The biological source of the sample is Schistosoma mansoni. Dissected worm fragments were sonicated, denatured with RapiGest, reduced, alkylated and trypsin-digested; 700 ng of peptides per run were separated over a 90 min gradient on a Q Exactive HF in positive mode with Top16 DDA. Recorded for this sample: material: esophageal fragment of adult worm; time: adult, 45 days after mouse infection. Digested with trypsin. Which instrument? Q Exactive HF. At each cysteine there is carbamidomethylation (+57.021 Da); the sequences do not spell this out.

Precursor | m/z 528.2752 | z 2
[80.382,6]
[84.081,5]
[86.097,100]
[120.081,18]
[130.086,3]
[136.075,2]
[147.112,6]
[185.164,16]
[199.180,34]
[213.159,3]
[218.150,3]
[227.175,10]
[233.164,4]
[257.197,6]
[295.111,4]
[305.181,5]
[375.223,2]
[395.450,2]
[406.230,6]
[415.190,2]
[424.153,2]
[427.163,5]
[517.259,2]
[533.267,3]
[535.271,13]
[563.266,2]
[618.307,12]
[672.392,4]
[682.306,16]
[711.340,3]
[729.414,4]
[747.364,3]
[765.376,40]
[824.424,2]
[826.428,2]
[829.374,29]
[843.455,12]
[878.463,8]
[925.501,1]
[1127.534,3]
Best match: LLFM(+15.99)ETSAK, probability 0.50; else LIFM(+15.99)ETSAK, probability 0.50
The sequence fits with Ile and with Leu.
Assigned peaks, assuming the first:
86.097 → imm. L/I
765.376 → y7-CH4SO
199.180 → a2
829.374 → y7
120.081 → imm. F
682.306 → y6
535.271 → y5
618.307 → y6-CH4SO
227.175 → b2
878.463 → y8-CH4SO
406.230 → y4
147.112 → y1
305.181 → y3
84.081 → imm. K-NH3
295.111 → internal-FM(+15.99)
218.150 → y2
130.086 → y1-NH3
415.190 → y7++
517.259 → y5-H2O
424.153 → internal-FM(+15.99)E
Probable co-eluting peptide: IVNGPSILDK (2+, m/z 528.31): b2 213.159, y3 375.223, y6 672.392, y7 729.414, y8 843.455